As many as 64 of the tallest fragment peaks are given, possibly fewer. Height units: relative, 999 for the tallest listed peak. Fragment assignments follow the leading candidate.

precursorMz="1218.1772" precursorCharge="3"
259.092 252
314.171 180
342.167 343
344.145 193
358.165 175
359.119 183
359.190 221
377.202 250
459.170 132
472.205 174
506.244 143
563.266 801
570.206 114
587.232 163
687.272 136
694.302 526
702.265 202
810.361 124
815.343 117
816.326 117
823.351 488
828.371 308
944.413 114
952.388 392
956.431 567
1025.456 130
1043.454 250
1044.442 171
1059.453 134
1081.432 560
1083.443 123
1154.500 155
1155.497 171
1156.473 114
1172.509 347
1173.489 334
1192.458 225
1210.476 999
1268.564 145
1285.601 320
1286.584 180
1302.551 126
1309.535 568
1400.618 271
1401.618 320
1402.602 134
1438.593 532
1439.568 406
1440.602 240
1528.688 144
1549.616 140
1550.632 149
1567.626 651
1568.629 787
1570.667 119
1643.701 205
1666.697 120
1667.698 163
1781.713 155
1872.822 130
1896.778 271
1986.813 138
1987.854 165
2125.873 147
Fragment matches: 377.202 [y(3)], 506.244 [y(4)], 563.266 [y(5)], 694.302 [y(6)], 823.351 [y(7)], 952.388 [y(8)], 1081.432 [y(9)], 1210.476 [y(10)], 1309.535 [y(11)], 1438.593 [y(12)], 1567.626 [y(13)], 1666.697 [y(14)], 1781.713 [y(15)], 1896.778 [y(16)], 342.167 [b(3)], 828.371 [b(7)], 956.431 [b(8)], 1043.454 [b(9)], 1172.509 [b(10)], 1285.601 [b(11)], 1400.618 [b(12)], 1528.688 [b(13)], 1643.701 [b(14)], 1986.813 [b(17)], 359.190 [y(3)-18], 1192.458 [y(10)-18], 1549.616 [y(13)-18], 810.361 [b(7)-18], 1025.456 [b(9)-18], 1154.500 [b(10)-18], 1155.497 [b(10)-17], 1268.564 [b(11)-17], 314.171 [a(3)], 259.092 [internal EE], 344.145 [internal DID], 359.119 [internal DQD], 459.170 [internal DLDD], 472.205 [internal LDQD], 1401.618 [b(12) M+1], 1550.632 [y(13)-18 M+1], 1568.629 [y(13) M+1], 1667.698 [y(14) M+1]
Best match: [Acetyl]-ADIDNKEQSELDQDLDDVEEVEEEEMGEETK
Probability correct: 99%
Chemical formula: C147H230N36O70S
Calculated monoisotopic mass: 3651.5265 Da
Mass error: -4.6 ppm
Explained intensity: 78%
Backbone bonds with an ion: 23 of 30
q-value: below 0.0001
Observed mass: 3651.510 Da
Order taken from the database: A1-I3, D4-E7, E29-K31

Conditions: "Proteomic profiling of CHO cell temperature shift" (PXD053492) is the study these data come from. Biological source: Cricetulus griseus. The sample: strain: CHO-K1 (monoclonal antibody producing); material: cells; medium: SFM-II; treatment: 37 °C (no shift). The protein sample was treated with trypsin for digestion. Acquisition details: instrument Orbitrap Eclipse, fragmentation HCD.